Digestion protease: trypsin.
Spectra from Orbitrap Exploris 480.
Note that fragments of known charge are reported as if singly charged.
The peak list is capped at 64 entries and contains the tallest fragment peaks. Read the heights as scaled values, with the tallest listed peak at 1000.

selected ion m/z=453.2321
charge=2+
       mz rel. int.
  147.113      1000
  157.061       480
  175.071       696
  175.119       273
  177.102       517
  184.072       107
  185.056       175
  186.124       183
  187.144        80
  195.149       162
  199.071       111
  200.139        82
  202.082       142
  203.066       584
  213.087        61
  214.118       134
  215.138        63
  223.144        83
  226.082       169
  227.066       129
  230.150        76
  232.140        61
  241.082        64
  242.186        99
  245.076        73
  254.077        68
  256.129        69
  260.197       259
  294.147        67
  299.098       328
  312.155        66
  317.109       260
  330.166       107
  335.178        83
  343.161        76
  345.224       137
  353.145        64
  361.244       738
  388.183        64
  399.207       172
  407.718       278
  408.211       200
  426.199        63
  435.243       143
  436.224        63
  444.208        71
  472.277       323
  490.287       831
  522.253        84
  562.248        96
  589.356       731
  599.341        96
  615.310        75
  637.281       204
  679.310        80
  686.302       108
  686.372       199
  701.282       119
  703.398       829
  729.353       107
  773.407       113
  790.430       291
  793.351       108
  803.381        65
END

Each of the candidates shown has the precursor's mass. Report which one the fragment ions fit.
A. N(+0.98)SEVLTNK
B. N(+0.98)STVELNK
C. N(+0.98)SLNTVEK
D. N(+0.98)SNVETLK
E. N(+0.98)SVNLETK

D

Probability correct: 99%
Identified fragments: 147.11 y1 | 260.20 y2 | 361.24 y3 | 490.29 y4 | 589.36 y5 | 703.40 y6 | 790.43 y7 | 203.07 b2 | 317.11 b3 | 242.19 y2-H2O | 472.28 y4-H2O | 686.37 y6-NH3 | 773.41 y7-NH3 | 185.06 b2-H2O | 299.10 b3-H2O | 175.07 a2 | 184.07 int(SN-H2O) | 186.12 int(NV-CO) | 187.14 int(TL-CO) | 202.08 int(SN) | 214.12 int(NV) | 215.14 int(TL) | 312.16 int(VET-H2O) | 330.17 int(VET) | 343.16 int(NVE) | 444.21 int(NVET)